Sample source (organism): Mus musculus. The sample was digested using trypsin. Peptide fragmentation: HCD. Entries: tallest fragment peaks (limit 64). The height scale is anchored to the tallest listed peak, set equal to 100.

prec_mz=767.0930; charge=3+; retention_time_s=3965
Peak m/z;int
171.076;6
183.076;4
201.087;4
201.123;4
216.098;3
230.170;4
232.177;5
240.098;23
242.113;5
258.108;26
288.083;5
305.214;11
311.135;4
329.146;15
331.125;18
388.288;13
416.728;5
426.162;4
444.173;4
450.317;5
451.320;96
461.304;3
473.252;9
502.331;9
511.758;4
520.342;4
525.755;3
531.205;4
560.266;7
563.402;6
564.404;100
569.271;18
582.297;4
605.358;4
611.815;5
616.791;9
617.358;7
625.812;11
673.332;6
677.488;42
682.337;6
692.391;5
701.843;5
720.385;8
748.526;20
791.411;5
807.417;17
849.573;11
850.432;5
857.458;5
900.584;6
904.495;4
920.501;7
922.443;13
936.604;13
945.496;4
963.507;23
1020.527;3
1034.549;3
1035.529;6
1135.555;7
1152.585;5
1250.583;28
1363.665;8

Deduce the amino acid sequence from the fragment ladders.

Given a precursor m/z of 767.0930 and a charge of 3+, the neutral mass equals 2298.257 Da.

y ladder, read from the C-terminal end, beginning with water plus a proton (19.018):
y1 451.320: +432.302 = K(+304.21)
y2 564.404: +113.084 = L/I
y3 677.488: +113.084 = L/I
y4 748.526: +71.038 = A
y5 849.573: +101.047 = T
y6 936.604: +87.031 = S
From the last y ion to the intact peptide (MH+): 1362.66 = a gap (residues unknown)

b ladder as read from the N-terminus, with a proton (1.007) as the base:
b2 201.087: +200.080 = a gap, perhaps A + E
b3 258.108: +57.021 = G
b4 329.146: +71.038 = A
b5 444.173: +115.027 = D
b6 531.205: +87.032 = S
b7 963.507: +432.302 = K(+304.21)
b8 1020.527: +57.020 = G
b9 1135.555: +115.028 = D
b10 1250.583: +115.028 = D
b11 1363.665: +113.082 = L/I

So far the sequence reads [gap 200.080]GADSK(+304.21)GDDLSTALLK(+304.21), with masses in place of the unread parts. Mass does not tell L from I, so L stands for either.

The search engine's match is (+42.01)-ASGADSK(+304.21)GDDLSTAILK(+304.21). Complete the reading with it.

- (+42.01)-AS: calculated 200.080, observed 200.080
The peptide's calculated mass is 2298.256 Da.

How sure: 0.99
Peak annotations: y1 at 451.320, y2 at 564.404, y3 at 677.488, y4 at 748.526, y5 at 849.573, y6 at 936.604, b2 at 201.087, b3 at 258.108, b4 at 329.146, b5 at 444.173, b6 at 531.205, b7 at 963.507, b8 at 1020.527, b9 at 1135.555, b10 at 1250.583, b11 at 1363.665, b11^2+ at 682.337, b2-18 at 183.076, b3-18 at 240.098, b4-18 at 311.135, b5-18 at 426.162, b7-18 at 945.496, b7-18^2+ at 473.252, b10-18^2+ at 616.791, b11-18^2+ at 673.332, internal LS at 201.123, internal SGA at 216.098, internal GDD at 288.083, internal SGAD at 331.125, internal SK(+304.21)-18 at 502.331, internal SK(+304.21) at 520.342, internal K(+304.21)GD at 605.358, internal DSK(+304.21)G at 692.391, internal K(+304.21)GDD at 720.385, intact tag at 305.214